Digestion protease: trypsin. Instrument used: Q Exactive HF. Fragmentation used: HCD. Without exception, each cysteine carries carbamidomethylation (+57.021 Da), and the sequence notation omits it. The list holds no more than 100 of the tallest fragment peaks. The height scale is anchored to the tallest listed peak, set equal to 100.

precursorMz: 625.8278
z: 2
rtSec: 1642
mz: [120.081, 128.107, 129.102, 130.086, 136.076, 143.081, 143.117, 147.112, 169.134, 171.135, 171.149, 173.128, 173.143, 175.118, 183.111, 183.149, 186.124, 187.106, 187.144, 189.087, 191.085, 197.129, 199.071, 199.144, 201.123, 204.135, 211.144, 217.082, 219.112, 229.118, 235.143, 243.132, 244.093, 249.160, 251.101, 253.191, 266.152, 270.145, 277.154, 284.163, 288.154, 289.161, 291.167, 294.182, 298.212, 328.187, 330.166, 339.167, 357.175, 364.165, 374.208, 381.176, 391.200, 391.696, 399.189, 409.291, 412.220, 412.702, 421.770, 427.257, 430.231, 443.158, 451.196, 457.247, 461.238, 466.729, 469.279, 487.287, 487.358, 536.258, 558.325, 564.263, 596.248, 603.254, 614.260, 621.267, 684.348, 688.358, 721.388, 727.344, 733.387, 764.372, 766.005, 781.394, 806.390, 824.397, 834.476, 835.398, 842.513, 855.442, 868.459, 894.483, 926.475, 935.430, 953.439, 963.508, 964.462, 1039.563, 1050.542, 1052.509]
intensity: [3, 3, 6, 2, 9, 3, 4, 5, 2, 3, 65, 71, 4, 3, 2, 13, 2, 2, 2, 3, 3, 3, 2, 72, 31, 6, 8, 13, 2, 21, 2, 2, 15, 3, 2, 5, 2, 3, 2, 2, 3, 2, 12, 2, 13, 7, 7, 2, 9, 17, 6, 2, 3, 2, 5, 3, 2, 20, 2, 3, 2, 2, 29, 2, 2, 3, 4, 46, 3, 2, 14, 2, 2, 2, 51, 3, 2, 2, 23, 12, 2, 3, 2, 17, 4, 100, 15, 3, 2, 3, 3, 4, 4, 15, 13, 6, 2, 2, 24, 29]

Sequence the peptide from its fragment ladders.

The precursor's neutral mass is 1249.641 Da, given m/z 625.8278 and charge 2+.

Reading from the C-terminal end, the y series starts at water plus a proton (19.018):
y1 147.112: +128.094 = K
y2 204.135: +57.023 = G
y3 364.165: +160.030 = C(+57.02)
y4 451.196: +87.031 = S
y5 614.260: +163.064 = Y
y6 727.344: +113.084 = L/I
y7 824.397: +97.053 = P
y8 953.439: +129.042 = E
y9 1052.509: +99.070 = V
Interval from the last y ion to the full peptide (MH+): 198.14 = tentatively V + V

From the N-terminus, the b series, with one proton (1.007) as its origin:
b2 199.144: +198.137 = tentatively V + V
b3 298.212: +99.068 = V
b4 427.257: +129.045 = E

So far the sequence reads (198.137 Da)VEPLYSCGK, with masses in place of the unread parts. Mass does not tell L from I, so L stands for either.

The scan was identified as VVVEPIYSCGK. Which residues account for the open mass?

- VV: calculated 198.137, observed 198.137
Total: 1249.638 Da calculated, 1249.641 Da from the precursor.

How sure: 0.99
What each peak is: [(147.112, "y(1)"), (204.135, "y(2)"), (364.165, "y(3)"), (451.196, "y(4)"), (614.260, "y(5)"), (727.344, "y(6)"), (824.397, "y(7)"), (412.702, "y(7)(2+)"), (953.439, "y(8)"), (1052.509, "y(9)"), (199.144, "b(2)"), (298.212, "b(3)"), (427.257, "b(4)"), (129.102, "y(1)-H2O"), (130.086, "y(1)-NH3"), (186.124, "y(2)-H2O"), (187.106, "y(2)-NH3"), (596.248, "y(5)-H2O"), (806.390, "y(7)-H2O"), (935.430, "y(8)-H2O"), (171.149, "a(2)"), (183.149, "internal-PI-CO"), (201.123, "internal-VE-CO"), (211.144, "internal-PI"), (229.118, "internal-VE"), (249.160, "internal-IY-CO"), (251.101, "internal-YS"), (277.154, "internal-IY"), (328.187, "internal-VVE"), (374.208, "internal-PIY"), (461.238, "internal-PIYS"), (621.267, "internal-PIYSC"), (136.076, "Imm-Y")]